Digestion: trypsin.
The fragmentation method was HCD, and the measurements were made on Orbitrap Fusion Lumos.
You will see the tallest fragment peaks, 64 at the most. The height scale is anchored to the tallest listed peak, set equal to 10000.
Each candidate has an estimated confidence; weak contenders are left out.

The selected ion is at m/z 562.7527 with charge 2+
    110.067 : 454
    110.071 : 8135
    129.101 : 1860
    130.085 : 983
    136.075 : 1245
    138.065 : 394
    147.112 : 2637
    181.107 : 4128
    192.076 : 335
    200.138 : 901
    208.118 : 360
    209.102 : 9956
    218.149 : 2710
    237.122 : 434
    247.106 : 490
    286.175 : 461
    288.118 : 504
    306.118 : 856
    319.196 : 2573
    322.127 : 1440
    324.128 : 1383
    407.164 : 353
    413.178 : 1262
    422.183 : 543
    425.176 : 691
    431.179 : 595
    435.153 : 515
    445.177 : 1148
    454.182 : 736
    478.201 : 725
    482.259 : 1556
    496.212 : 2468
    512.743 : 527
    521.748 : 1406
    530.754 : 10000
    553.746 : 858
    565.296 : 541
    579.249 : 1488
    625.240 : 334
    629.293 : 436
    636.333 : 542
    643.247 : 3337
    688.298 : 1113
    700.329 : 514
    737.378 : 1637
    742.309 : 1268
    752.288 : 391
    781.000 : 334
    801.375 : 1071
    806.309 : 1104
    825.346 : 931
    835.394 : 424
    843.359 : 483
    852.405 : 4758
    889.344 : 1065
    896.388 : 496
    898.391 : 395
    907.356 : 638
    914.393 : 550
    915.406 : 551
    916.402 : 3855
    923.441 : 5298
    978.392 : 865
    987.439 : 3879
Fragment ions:
- 147.112: y(1)
- 218.149: y(2)
- 319.196: y(3)
- 482.259: y(4)
- 629.293: y(5)
- 700.329: y(6)
- 801.375: y(7)
- 916.402: y(8)
- 987.439: y(9)
- 209.102: b(2)
- 324.128: b(3)
- 425.176: b(4)
- 496.212: b(5)
- 643.247: b(6)
- 322.127: b(6)^2
- 806.309: b(7)
- 907.356: b(8)
- 454.182: b(8)^2
- 978.392: b(9)
- 129.101: y(1)-H2O
- 130.085: y(1)-NH3
- 200.138: y(2)-H2O
- 565.296: y(5)-CH4SO
- 636.333: y(6)-CH4SO
- 737.378: y(7)-CH4SO
- 852.405: y(8)-CH4SO
- 898.391: y(8)-H2O
- 923.441: y(9)-CH4SO
- 306.118: b(3)-H2O
- 407.164: b(4)-H2O
- 478.201: b(5)-H2O
- 579.249: b(6)-CH4SO
- 625.240: b(6)-H2O
- 742.309: b(7)-CH4SO
- 843.359: b(8)-CH4SO
- 889.344: b(8)-H2O
- 445.177: b(8)-H2O^2
- 914.393: b(9)-CH4SO
- 181.107: a(2)
- 530.754: p-CH4SO^2
- 553.746: p-H2O^2
- 288.118: ADT internal
- 435.153: DTAM[Oxidation] internal
- 110.071: imm H
- 136.075: imm Y
Putative peptide: HADTAM[Oxidation]YTAK (0.99)
Modifications: oxidation on M6
Elemental formula: C47H73N13O17S
Mass error: -5.3 ppm
Matched intensity: 89%
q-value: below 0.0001